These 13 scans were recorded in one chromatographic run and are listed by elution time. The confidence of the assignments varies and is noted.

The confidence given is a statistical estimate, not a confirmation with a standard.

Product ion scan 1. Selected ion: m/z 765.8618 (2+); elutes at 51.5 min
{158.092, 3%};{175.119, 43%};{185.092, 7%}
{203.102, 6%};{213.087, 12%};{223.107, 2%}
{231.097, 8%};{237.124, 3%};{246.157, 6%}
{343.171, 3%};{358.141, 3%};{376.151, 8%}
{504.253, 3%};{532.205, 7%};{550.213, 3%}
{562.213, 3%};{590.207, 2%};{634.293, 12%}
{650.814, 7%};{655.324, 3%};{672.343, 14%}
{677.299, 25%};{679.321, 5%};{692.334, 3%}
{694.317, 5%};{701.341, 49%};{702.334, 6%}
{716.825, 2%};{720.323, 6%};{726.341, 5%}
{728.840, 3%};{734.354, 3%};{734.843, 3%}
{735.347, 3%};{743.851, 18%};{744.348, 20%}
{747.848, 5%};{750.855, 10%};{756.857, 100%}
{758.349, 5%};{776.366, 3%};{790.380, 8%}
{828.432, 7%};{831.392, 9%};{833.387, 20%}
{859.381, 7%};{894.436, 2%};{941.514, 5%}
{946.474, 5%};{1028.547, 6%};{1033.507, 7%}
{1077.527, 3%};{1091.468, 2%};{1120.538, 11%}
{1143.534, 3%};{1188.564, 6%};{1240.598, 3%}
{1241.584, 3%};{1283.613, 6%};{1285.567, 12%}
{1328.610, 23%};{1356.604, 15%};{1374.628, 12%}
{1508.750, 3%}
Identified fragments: -
Potential peptides: no reliable match

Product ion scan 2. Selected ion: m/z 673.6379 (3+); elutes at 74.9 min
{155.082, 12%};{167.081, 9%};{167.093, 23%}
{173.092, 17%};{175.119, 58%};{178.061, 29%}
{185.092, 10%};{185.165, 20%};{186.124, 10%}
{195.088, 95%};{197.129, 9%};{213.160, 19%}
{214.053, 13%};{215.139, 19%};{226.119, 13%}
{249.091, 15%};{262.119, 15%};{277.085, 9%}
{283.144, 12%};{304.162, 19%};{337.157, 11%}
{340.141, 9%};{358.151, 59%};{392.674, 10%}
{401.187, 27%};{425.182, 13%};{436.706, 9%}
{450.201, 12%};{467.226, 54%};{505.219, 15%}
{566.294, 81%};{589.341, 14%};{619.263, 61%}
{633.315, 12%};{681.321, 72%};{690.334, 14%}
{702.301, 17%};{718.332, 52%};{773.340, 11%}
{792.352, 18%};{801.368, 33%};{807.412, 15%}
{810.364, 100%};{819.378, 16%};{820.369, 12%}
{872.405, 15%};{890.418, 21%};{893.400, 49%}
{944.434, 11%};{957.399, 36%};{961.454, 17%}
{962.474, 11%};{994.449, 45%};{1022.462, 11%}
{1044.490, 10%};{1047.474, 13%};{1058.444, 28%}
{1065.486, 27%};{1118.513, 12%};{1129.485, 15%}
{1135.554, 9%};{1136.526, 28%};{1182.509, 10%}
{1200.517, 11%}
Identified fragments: -
Potential peptides: no confident match

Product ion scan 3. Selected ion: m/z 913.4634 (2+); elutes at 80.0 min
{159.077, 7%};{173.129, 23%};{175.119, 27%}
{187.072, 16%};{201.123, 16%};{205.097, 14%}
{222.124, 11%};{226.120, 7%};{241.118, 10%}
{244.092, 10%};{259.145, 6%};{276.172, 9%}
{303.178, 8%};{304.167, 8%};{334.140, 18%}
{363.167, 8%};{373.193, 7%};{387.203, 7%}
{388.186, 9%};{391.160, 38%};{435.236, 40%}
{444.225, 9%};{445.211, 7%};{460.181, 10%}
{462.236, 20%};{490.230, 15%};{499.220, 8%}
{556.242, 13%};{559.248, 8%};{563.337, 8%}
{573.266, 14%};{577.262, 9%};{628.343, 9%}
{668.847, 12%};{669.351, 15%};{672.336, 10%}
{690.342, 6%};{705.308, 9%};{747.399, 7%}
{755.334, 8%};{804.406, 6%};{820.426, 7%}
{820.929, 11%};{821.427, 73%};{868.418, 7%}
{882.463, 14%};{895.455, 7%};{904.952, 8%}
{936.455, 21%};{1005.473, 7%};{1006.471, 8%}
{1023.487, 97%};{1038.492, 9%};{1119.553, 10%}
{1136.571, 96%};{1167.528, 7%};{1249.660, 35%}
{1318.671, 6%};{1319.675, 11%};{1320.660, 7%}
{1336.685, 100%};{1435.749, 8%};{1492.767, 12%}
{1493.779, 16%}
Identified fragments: -
Potential peptides: no peptide assigned

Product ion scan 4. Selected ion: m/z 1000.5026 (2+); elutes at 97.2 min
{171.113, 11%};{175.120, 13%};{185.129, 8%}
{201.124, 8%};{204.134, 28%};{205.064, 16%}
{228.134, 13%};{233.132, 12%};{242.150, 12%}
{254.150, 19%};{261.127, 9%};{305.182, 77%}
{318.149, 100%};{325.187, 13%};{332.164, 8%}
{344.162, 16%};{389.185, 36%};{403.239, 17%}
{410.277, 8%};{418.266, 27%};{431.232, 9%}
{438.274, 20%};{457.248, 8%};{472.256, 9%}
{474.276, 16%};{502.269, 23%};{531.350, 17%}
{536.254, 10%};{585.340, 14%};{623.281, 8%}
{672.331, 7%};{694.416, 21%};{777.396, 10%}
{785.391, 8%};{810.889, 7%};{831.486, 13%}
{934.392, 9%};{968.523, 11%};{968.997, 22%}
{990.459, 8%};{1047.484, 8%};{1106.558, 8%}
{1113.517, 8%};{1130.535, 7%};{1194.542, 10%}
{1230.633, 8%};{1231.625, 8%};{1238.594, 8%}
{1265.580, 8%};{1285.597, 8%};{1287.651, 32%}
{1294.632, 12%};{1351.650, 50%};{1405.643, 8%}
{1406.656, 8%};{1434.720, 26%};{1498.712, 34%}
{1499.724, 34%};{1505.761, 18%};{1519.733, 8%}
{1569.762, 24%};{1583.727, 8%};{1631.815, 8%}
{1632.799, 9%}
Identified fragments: {"y2": 204.134, "y3": 305.182, "y4": 418.266, "y5": 531.350, "y6": 694.416, "y9": 1106.558, "y11": 1294.632, "y12": 1351.650, "y13": 1498.712, "y14": 1569.762, "y14^2": 785.391, "b2": 185.129, "y11-CH4SO": 1230.633, "y12-CH4SO": 1287.651, "y13-CH4SO": 1434.720, "y14-CH4SO": 1505.761, "y11-CH4SO+i": 1231.625, "y13+i": 1499.724}
Potential peptides:
1) LAMIAFGGMM[Oxidation]QHYLLTGK picked at isotope +2 (fairly confident)
2) LAMIAFGGM[Oxidation]MQHYLLTGK picked at isotope +2 (doubtful)
Localization is not certain.
PTMs: oxidation on M10 | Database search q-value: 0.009

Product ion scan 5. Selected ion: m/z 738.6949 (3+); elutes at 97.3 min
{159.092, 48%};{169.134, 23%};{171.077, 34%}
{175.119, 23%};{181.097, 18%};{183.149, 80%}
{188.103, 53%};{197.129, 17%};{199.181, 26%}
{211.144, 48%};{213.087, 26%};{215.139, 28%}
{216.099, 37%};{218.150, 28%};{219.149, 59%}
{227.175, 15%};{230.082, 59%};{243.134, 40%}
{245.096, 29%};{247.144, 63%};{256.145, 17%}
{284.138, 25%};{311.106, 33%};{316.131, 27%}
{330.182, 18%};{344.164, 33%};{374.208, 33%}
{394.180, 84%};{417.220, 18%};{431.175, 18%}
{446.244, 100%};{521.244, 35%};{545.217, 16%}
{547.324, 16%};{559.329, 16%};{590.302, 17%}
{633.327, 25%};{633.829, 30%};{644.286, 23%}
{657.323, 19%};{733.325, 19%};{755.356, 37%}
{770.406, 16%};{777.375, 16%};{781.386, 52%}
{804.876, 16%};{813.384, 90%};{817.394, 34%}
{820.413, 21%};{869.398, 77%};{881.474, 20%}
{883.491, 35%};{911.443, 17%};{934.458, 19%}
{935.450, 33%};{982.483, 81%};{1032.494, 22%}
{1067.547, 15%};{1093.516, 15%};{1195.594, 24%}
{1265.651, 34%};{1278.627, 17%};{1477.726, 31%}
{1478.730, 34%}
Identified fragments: {"y2": 218.150, "y4": 446.244, "y5": 559.329, "y8": 881.474, "y9": 1067.547, "y11": 1265.651, "y11^2": 633.327, "y13": 1477.726, "imm(W)": 159.092, "y11^2+i": 633.829, "y13+i": 1478.730}
Potential peptides:
1) N[Deamidated]VPIYM[Oxidation]PDPTWANHLPMAK picked at isotope +2 (leaning)
2) NVPIYM[Oxidation]PDPTWANHLPMAK picked at isotope +3 (doubtful)
A deamidated peptide is hard to tell from a heavier isotope of the unmodified one.

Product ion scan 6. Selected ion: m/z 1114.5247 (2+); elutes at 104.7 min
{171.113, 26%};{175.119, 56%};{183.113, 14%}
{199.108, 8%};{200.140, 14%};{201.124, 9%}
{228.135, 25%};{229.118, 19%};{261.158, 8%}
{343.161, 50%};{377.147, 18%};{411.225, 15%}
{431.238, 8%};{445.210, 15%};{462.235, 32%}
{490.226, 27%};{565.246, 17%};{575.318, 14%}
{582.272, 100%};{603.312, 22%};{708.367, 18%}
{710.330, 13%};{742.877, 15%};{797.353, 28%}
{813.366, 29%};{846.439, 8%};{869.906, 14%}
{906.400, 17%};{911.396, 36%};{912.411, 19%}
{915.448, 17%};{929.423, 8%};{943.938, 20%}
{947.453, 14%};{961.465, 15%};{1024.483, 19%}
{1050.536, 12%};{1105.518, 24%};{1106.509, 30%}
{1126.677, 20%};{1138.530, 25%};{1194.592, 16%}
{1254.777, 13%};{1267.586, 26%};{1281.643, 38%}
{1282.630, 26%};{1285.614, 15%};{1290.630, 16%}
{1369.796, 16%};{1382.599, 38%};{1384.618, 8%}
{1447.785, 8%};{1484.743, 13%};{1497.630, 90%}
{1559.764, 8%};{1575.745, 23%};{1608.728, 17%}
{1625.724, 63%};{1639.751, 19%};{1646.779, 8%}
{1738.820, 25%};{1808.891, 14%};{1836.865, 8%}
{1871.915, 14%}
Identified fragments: {"y1": 175.119, "y4": 582.272, "y5": 710.330, "y6": 797.353, "y7": 911.396, "y8": 1024.483, "y9": 1138.530, "y10": 1267.586, "y11": 1382.599, "y12": 1497.630, "y13": 1625.724, "y13^2": 813.366, "y14": 1738.820, "y14^2": 869.906, "b3": 228.135, "b4": 343.161, "b5": 490.226, "b6": 603.312, "b8": 846.439, "b9": 961.465, "b15": 1646.779, "y4-NH3": 565.246, "a3": 200.140, "a5": 462.235, "a6": 575.318, "prec-H2O^2": 1105.518, "int. GL": 171.113, "int. LD-CO": 201.124, "int. LD": 229.118, "int. FL": 261.158}
Potential peptides:
1) GGLDFLKDDENINSQPFM[Dioxidation]R (fairly confident)
PTMs: dioxidation on M18 | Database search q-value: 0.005

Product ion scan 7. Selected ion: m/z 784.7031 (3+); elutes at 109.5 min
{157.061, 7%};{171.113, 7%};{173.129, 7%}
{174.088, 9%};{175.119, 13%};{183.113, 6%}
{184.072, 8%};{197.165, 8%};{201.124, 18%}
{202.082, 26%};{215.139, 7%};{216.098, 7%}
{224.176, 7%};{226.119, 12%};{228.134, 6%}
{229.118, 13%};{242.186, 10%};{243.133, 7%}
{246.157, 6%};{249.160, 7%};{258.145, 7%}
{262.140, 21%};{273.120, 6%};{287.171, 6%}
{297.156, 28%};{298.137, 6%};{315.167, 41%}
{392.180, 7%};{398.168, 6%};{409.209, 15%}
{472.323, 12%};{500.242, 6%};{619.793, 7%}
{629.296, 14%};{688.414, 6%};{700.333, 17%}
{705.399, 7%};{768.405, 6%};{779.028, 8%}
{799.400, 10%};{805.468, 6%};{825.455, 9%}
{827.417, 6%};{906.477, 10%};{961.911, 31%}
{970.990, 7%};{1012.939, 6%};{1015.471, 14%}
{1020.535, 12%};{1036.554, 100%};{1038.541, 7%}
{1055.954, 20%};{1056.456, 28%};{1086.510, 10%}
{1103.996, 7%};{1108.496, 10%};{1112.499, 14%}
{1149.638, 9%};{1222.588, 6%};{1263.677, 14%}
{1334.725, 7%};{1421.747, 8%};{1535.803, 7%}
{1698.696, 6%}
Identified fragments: {"y2": 262.140, "y3": 409.209, "y5": 629.296, "y6": 700.333, "y7": 799.400, "y10": 1108.496, "y18^2": 961.911, "y20^2": 1055.954, "y21^2": 1112.499, "b2": 242.186, "y3-NH3": 392.180, "y21-NH3^2": 1103.996, "b2-H2O": 224.176, "prec-NH3^3": 779.028, "int. VAG": 228.134, "int. SGL": 258.145, "int. PQGD": 398.168, "y20^2+i": 1056.456}
Potential peptides:
1) KLSTPQGDC[Carbamidomethyl]SGLASEVAGYFDK and a sodium ion in place of a proton (+21.982 Da), position not fixed by the fragments (tentative)

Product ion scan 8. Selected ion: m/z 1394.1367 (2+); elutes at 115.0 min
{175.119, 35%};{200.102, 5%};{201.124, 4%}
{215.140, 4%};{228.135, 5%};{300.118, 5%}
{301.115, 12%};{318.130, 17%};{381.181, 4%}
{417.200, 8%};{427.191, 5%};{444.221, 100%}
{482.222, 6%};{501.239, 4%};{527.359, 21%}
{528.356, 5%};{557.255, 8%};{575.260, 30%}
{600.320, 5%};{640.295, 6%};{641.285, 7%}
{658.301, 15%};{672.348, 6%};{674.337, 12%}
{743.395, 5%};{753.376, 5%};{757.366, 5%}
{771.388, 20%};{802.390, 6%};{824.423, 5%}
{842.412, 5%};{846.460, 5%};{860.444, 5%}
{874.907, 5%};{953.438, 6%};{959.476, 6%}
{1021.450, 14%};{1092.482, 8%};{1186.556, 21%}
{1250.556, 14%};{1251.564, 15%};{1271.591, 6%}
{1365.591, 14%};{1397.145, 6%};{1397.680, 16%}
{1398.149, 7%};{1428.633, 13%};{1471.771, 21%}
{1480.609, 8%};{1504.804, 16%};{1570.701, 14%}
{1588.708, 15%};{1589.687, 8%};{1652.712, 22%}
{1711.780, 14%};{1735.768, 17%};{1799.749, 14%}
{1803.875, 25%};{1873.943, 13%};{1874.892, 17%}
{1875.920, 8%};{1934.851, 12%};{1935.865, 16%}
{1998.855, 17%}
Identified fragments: -
Potential peptides: unidentified

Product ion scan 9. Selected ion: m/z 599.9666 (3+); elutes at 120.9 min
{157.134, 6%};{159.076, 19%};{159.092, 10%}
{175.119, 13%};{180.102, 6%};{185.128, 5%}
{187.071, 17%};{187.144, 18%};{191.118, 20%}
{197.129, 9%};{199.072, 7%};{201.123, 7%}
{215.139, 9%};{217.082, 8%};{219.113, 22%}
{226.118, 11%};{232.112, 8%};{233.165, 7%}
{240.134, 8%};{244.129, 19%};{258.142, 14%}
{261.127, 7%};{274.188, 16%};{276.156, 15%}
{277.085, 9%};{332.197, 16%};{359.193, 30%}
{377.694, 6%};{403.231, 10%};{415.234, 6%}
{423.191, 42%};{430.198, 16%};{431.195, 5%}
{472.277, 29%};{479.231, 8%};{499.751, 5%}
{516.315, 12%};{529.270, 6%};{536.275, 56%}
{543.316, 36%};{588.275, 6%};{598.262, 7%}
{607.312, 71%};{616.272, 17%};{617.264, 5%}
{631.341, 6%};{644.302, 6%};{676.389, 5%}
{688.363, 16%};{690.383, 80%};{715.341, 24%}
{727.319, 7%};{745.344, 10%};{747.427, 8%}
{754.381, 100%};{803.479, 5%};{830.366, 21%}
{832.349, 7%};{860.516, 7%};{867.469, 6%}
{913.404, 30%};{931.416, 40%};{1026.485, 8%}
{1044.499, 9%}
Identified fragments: -
Potential peptides: unidentified

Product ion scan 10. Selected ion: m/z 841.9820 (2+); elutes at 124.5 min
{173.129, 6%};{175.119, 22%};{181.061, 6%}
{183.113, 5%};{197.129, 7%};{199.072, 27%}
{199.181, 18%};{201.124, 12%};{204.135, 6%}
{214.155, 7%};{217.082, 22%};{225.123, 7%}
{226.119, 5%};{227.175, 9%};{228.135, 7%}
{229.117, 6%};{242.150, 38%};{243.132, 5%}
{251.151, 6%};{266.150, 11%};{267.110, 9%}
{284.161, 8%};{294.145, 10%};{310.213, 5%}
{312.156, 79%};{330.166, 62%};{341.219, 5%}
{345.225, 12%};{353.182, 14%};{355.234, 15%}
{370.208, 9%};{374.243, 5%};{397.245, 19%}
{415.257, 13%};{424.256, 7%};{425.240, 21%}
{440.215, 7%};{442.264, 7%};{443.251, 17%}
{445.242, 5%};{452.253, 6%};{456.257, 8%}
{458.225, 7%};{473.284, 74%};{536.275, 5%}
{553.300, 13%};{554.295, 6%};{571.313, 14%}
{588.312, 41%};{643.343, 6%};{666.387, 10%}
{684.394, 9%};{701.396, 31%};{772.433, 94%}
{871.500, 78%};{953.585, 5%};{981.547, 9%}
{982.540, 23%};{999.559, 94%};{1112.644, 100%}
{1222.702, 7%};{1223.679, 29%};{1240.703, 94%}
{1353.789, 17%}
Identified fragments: {"y12": 1353.789, "b3": 242.150, "b5": 442.264, "b11^2": 571.313, "b12": 1240.703, "y4-NH3": 425.240, "b5-H2O": 424.256, "b12-H2O": 1222.702, "b12-NH3": 1223.679, "a3": 214.155}
Potential peptides:
1) AGISLSVEDLRVPPTK picked at isotope +1 (doubtful)

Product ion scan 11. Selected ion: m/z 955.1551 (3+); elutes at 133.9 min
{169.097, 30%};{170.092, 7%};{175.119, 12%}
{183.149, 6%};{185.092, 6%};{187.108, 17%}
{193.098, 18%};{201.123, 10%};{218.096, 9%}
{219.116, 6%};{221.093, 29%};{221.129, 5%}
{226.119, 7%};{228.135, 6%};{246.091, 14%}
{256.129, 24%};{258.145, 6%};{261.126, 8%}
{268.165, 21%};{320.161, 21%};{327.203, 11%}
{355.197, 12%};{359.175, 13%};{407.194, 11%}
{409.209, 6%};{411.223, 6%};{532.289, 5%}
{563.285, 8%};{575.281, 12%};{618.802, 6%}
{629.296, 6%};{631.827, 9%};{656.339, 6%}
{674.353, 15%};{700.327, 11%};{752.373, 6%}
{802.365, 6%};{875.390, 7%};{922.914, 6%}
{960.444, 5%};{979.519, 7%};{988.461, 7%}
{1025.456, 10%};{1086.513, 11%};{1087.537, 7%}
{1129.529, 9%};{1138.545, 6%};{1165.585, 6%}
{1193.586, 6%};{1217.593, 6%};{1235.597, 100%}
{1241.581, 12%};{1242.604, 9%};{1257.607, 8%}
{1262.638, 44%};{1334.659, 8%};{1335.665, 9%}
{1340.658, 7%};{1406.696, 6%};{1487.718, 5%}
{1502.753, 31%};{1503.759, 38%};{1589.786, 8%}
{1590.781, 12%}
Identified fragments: {"y9": 979.519, "y11": 1165.585, "y12": 1262.638, "y12^2": 631.827, "b2": 246.091, "b3": 359.175, "y2-NH3": 258.145, "b13-NH3": 1241.581, "a2": 218.096}
Potential peptides:
1) NMISGSAQADVALLMVPADGNFTTAIQK (tentative)

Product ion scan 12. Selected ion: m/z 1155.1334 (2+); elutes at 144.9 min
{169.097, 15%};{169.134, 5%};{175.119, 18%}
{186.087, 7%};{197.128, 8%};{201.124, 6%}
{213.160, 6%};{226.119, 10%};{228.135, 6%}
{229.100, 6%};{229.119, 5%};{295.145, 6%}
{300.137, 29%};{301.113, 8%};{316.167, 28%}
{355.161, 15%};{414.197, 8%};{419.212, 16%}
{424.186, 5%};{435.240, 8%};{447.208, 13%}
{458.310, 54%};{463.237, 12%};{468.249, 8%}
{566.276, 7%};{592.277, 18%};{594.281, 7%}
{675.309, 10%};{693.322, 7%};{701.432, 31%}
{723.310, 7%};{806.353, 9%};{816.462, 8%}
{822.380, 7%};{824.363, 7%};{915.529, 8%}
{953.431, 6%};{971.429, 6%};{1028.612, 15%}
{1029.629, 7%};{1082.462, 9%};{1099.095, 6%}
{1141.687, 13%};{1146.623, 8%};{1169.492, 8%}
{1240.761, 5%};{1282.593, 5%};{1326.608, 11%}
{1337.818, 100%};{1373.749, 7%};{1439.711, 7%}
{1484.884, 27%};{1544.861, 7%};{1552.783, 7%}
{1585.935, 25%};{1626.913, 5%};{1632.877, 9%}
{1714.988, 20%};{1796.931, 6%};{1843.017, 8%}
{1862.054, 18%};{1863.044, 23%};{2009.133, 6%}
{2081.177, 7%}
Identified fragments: {"y1": 175.119, "y4": 458.310, "y6": 701.432, "y7": 816.462, "y8": 915.529, "y9": 1028.612, "y10": 1141.687, "y11": 1240.761, "y12": 1337.818, "y13": 1484.884, "y14": 1585.935, "y15": 1714.988, "y16": 1862.054, "y17": 2009.133, "b2": 229.100, "b3": 300.137, "b4": 447.208, "b5": 594.281, "b6": 723.310, "b7": 824.363, "b8": 971.429, "b7-H2O": 806.353, "b8-H2O": 953.431, "a4": 419.212, "int. PA": 169.097, "int. PV-CO": 169.134, "int. PV": 197.128, "int. VI": 213.160, "int. FF": 295.145, "int. PAF": 316.167, "int. FFE": 424.186, "int. PAFF": 463.237, "int. PAFFE": 592.277, "int. PAFFET": 693.322, "y16+i": 1863.044}
Potential peptides:
1) MPAFFETFPVILVDKDGIIR picked at isotope +1 (confident)
PTMs: none | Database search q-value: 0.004

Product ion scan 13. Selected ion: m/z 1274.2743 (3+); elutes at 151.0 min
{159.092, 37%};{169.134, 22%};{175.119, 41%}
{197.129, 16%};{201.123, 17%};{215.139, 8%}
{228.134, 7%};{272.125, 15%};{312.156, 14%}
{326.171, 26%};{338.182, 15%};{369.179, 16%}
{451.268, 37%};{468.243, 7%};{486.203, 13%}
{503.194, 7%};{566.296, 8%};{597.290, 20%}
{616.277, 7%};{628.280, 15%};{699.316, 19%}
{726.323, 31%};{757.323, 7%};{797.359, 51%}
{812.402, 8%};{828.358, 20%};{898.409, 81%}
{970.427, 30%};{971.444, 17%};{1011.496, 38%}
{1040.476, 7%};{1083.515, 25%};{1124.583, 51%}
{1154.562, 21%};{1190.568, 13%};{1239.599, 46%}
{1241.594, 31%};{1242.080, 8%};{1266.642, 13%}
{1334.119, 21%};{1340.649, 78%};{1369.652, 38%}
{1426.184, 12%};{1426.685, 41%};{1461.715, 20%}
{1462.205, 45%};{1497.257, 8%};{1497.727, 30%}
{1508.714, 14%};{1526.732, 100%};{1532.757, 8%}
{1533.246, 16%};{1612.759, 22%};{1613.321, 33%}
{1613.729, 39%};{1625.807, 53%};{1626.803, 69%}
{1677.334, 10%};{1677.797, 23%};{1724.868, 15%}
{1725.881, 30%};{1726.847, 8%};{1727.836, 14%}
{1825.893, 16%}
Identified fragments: {"y1": 175.119, "y2": 338.182, "y3": 451.268, "y4": 566.296, "y5": 726.323, "y6": 797.359, "y7": 898.409, "y8": 1011.496, "y9": 1124.583, "y10": 1239.599, "y11": 1340.649, "y12": 1526.732, "y13": 1625.807, "y14": 1724.868, "y15": 1825.893, "y23^2": 1334.119, "y24^2": 1369.652, "y25^2": 1426.184, "y26^2": 1461.715, "y28^2": 1532.757, "y29^2": 1612.759, "b3": 272.125, "b4": 369.179, "b5": 468.243, "b6": 597.290, "b7": 757.323, "b8": 828.358, "b10": 970.427, "b11": 1083.515, "b12": 1154.562, "y12-H2O": 1508.714, "int. PV-CO": 169.134, "int. PV": 197.129, "int. TV": 201.123, "int. LT": 215.139, "int. VDP": 312.156, "int. PVE": 326.171, "int. PVEC[Carbamidomethyl]": 486.203, "int. PVEC[Carbamidomethyl]AA": 628.280, "imm(W)": 159.092, "y25^2+i": 1426.685, "y26^2+i": 1462.205, "y28^2+i": 1533.246, "y13+i": 1626.803, "y14+i": 1725.881}
Potential peptides:
1) GVDPVEC[Carbamidomethyl]AAAIAGESSTATWTVVWTDLLTAC[Carbamidomethyl]DLYR and a sodium ion in place of a proton (+21.982 Da), position not fixed by the fragments (fairly confident)

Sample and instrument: The enzyme used for digestion was trypsin. Acquisition was done on Q Exactive.